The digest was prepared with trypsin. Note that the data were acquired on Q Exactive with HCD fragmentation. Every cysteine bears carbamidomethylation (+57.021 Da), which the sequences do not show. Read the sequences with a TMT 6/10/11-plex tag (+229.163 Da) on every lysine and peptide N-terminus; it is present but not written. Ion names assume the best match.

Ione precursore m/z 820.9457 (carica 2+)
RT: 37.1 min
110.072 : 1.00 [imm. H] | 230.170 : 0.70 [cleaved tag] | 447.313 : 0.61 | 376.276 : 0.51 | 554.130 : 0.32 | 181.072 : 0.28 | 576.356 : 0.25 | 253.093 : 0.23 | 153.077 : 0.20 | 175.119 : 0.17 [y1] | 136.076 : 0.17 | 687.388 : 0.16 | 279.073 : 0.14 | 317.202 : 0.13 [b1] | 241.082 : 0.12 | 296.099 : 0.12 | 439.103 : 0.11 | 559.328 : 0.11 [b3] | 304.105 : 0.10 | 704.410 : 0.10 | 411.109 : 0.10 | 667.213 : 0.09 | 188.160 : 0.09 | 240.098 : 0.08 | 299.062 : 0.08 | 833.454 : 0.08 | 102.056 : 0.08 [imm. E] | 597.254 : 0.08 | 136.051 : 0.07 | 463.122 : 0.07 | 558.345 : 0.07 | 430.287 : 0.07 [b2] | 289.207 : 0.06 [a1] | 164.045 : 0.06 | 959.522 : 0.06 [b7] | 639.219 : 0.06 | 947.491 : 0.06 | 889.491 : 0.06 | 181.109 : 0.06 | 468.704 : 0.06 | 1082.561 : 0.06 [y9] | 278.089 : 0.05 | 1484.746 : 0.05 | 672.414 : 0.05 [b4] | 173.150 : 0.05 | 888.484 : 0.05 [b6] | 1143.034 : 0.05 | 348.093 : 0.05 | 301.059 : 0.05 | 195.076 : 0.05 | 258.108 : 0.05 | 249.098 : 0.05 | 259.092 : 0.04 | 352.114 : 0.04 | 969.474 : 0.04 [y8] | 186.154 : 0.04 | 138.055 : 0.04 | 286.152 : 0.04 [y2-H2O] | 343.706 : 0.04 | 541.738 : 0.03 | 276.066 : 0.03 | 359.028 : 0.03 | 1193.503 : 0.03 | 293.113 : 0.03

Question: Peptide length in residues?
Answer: 12 residues in total.

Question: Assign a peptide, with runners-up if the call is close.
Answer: SLELSEALQHER - near certain, 99%

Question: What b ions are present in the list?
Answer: b1, b2, b3, b4, b6 and b7.

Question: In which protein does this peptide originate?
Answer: Pericentrin (Pcnt, P48725), residues 2395 to 2406.

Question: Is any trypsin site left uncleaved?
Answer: The peptide contains none.

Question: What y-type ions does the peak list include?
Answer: y1, y8 and y9.